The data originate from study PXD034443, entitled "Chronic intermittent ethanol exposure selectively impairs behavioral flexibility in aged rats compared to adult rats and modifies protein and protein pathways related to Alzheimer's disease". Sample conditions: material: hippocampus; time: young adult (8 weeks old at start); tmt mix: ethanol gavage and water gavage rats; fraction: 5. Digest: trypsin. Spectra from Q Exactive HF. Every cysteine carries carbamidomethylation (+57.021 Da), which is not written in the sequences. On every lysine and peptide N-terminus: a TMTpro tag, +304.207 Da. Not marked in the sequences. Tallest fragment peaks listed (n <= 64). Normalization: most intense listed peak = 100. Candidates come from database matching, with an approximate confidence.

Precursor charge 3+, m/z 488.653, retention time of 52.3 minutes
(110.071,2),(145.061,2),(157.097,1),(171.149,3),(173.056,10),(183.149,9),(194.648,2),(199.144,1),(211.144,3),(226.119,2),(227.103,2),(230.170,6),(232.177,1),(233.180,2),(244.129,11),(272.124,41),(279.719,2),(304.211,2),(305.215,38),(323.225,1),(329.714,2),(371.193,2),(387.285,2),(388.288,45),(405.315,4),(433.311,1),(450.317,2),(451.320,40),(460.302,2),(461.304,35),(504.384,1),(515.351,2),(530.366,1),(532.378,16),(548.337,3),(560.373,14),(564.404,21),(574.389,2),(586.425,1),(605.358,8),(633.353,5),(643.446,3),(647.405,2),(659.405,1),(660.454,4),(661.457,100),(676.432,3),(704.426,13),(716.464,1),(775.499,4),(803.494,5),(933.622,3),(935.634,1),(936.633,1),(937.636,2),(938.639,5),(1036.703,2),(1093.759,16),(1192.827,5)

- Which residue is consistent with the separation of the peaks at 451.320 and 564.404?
  The residue matching the gap of 113.084 is leucine or isoleucine (L/I), residue mass 113.084.

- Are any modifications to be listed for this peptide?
  Modifications to report: none.

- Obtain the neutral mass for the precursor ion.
  It comes to 1462.937 Da, via (m/z − 1.00728) × 3.

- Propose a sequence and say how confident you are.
  * GVTIQPLK (85%)

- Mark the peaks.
  305.215 (whole tag), 433.311 (a2), 451.320 (y1), 461.304 (b2), 564.404 (y2), 643.446 (y3-H2O), 661.457 (y3), 775.499 (a5), 803.494 (b5)

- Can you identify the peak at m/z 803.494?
  Ion b5 is the peak at m/z 803.494: the first 5 residues (GVTIQ), charge 1+.

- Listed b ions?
  b2 and b5.